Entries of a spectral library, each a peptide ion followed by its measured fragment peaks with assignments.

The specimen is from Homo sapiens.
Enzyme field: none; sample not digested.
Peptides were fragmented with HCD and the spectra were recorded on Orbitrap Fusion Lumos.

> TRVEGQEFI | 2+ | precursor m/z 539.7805
110.071 | 13
120.081 | 448 imm(F)
129.102 | 16
132.102 | 142 y1
136.076 | 79
181.097 | 33
186.087 | 19 int. GQ
195.088 | 12
197.129 | 16
217.082 | 12
219.149 | 14
229.119 | 12 int. VE
231.113 | 21
233.165 | 22
239.114 | 61
241.082 | 15
241.129 | 23 b2-NH3
242.150 | 16
243.134 | 18
249.123 | 24 int. EF-CO
258.156 | 31 b2
269.089 | 11
275.103 | 17
277.118 | 17 int. EF
279.170 | 177 y2
280.661 | 27
292.129 | 111
298.103 | 24
315.130 | 19 int. EGQ
322.180 | 17
336.177 | 32 b6²⁺
357.224 | 17 b3
368.157 | 21
380.120 | 21
383.179 | 14
386.700 | 13
391.694 | 20 b7-H2O²⁺
392.185 | 29 b7-NH3²⁺
400.699 | 63 b7²⁺
401.673 | 15
405.213 | 37
451.724 | 11
484.270 | 19
486.267 | 109 b4
490.288 | 59
534.256 | 24
543.289 | 43 b5
560.316 | 29
585.408 | 17
643.354 | 26 a6
671.348 | 252 b6
688.296 | 12
705.322 | 16
713.468 | 51
747.417 | 12
772.396 | 178 a7
782.381 | 13 b7-H2O
783.366 | 34 b7-NH3
800.390 | 1000 b7
842.510 | 130
862.446 | 18
919.463 | 91 a8
930.436 | 21 b8-NH3
947.459 | 299 b8
Confidence in the match: confident

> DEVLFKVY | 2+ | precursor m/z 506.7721
120.081 | 122 imm(F)
129.102 | 479
132.102 | 47
136.076 | 343 imm(Y)
165.055 | 99
166.086 | 160
178.221 | 21
181.061 | 125
182.081 | 161 y1
183.149 | 30
185.165 | 83 int. VL-CO
197.129 | 26
199.071 | 94
207.113 | 394
213.160 | 74 int. VL
217.082 | 676 a2
228.171 | 28 int. KV
233.150 | 28
233.165 | 33 int. LF-CO
235.108 | 71
245.077 | 1000 b2
256.166 | 30
261.159 | 38 int. LF
276.171 | 345 int. FK
279.170 | 28
281.149 | 58 y2
297.156 | 31
298.140 | 39
316.151 | 29 a3
344.145 | 261 b3
360.228 | 40 int. VLF
375.239 | 122 int. FKV
389.254 | 127 int. LFK
393.172 | 26
403.235 | 41
409.245 | 194 y3
410.242 | 67
426.307 | 21
428.251 | 49
457.229 | 80 b4
470.313 | 63
472.204 | 30
481.276 | 46
488.324 | 431 int. VLFK
489.875 | 22
490.876 | 51
499.288 | 42
556.313 | 298 y4
559.396 | 25
569.382 | 28
587.391 | 182
594.362 | 82
604.299 | 27 b5
612.371 | 23
662.351 | 49
668.325 | 35
669.397 | 217 y5
686.336 | 29
733.389 | 65
759.442 | 28
768.467 | 128 y6
777.449 | 138
831.461 | 71 b7
846.471 | 37
Confidence in the match: confident